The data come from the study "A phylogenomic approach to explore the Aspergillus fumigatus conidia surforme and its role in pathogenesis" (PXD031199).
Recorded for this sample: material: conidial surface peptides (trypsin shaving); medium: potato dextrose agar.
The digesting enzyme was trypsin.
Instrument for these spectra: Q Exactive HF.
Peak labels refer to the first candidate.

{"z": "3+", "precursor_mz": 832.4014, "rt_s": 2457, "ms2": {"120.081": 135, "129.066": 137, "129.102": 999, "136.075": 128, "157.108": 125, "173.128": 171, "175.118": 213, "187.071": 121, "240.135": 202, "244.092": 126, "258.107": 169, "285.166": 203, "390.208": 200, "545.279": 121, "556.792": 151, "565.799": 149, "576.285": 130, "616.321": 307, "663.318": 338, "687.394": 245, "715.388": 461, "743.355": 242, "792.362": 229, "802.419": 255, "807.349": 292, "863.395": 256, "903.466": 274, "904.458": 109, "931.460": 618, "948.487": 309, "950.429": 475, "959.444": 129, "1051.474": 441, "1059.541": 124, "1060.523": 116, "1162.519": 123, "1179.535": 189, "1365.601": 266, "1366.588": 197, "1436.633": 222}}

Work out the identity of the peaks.
129.066 -> AG internal, 136.075 -> imm. Y, 157.108 -> y1-H2O, 175.118 -> y1, 187.071 -> GE internal, 258.107 -> EQ internal, 285.166 -> b2, 390.208 -> y4, 545.279 -> b4, 556.792 -> b10-H2O^2+, 565.799 -> b10^2+, 576.285 -> y5, 616.321 -> b5, 663.318 -> y6, 687.394 -> a6, 715.388 -> b6, 792.362 -> y7, 802.419 -> b7, 863.395 -> y8, 903.466 -> a8, 931.460 -> b8, 950.429 -> y9, 1051.474 -> y10, 1162.519 -> y11-NH3, 1179.535 -> y11, 1365.601 -> y13, 1436.633 -> y14

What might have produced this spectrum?
1. RQPYAVSEKAGEQTSAESWGTGR, probability 0.99

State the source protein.
60S ribosomal protein uL4 (An09g05180, A0A3F3R4P5, Aspergillus niger), residues 48 to 70; it is shared, with other genes numbering 5.

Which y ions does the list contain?
y1, y4, y5, y6, y7, y8, y9, y10, y11, y13 and y14.

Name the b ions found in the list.
b2, b4, b5, b6, b7, b8 and b10.